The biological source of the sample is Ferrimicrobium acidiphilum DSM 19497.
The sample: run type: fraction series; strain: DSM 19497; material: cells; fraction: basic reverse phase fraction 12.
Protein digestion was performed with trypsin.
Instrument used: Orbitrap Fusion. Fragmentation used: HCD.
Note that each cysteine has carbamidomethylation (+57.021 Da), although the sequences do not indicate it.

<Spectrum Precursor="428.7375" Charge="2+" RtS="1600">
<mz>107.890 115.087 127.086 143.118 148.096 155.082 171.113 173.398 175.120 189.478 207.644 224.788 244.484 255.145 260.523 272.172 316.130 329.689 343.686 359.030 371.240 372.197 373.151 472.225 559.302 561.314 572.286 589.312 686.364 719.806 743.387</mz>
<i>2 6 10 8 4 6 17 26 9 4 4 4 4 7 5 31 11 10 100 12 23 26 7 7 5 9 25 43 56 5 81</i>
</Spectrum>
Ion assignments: 343.69 y5++; 743.39 y6; 686.36 y5; 589.31 y4; 272.17 y2; 372.20 y6++; 572.29 y4-NH3; 371.24 y3; 171.11 b2; 316.13 int(PW(diox)); 127.09 int(GP-CO); 175.12 y1; 143.12 a2; 373.15 int(GPW(diox)); 255.15 y2-NH3; 155.08 int(GP)
Leading candidate: LGPW(diox)VPR, probability 0.90
PTMs: dioxidation on W4 | Theoretical neutral mass: 855.4603 Da | Precursor mass error: +0.2 ppm | Bonds covered: 6 of 6 | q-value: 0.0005 | Species: Ferrimicrobium acidiphilum | Precursor neutral mass: 855.460 Da | Residues the ladder does not order: none